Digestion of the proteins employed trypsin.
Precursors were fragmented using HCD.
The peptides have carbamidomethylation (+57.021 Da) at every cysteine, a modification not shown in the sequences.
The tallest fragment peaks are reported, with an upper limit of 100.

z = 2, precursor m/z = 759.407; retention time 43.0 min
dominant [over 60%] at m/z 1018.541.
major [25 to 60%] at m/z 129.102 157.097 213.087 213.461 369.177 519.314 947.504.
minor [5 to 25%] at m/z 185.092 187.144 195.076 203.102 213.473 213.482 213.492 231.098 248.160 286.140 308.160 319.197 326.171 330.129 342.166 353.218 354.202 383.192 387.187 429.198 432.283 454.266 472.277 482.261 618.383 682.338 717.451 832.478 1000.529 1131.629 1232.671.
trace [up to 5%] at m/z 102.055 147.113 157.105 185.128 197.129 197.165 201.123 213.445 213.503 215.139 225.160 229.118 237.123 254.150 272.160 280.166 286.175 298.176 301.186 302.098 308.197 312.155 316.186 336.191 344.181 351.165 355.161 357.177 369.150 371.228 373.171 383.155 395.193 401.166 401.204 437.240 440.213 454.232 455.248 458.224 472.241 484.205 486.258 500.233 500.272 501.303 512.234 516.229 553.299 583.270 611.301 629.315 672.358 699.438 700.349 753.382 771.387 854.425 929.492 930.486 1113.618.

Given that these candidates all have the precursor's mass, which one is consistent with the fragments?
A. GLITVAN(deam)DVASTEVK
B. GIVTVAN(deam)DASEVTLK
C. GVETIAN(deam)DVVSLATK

It's C: GVETIAN(deam)DVVSLATK.

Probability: 99%
Peaks accounted for: 102.055 -> immonium E, 129.102 -> a2, 147.113 -> y1, 157.097 -> b2, 185.128 -> internal-IA, 187.144 -> internal-TI-CO, 197.129 -> internal-TI-H2O, 201.123 -> internal-SL, 203.102 -> internal-ET-CO, 213.087 -> internal-ET-H2O, 215.139 -> internal-TI, 229.118 -> internal-VE, 231.098 -> internal-ET, 248.160 -> y2, 254.150 -> internal-SLA-H2O, 272.160 -> internal-SLA, 286.140 -> b3, 286.175 -> internal-TIA, 301.186 -> y3-H2O, 302.098 -> internal-AN(deam)D, 319.197 -> y3, 326.171 -> internal-ETI-H2O, 330.129 -> internal-N(deam)DV, 344.181 -> internal-ETI, 369.177 -> b4-H2O, 371.228 -> internal-VSLA, 387.187 -> b4, 401.166 -> internal-AN(deam)DV, 401.204 -> internal-TIAN(deam), 429.198 -> internal-N(deam)DVV, 432.283 -> y4, 472.277 -> a5, 482.261 -> b5-H2O, 500.272 -> b5, 501.303 -> y5-H2O, 519.314 -> y5, 553.299 -> b6-H2O, 618.383 -> y6, 672.358 -> y13-H2O²⁺, 699.438 -> y7-H2O, 717.451 -> y7, 832.478 -> y8, 929.492 -> y9-H2O, 930.486 -> y9-NH3, 947.504 -> y9, 1000.529 -> y10-H2O, 1018.541 -> y10, 1113.618 -> y11-H2O, 1131.629 -> y11, 1232.671 -> y12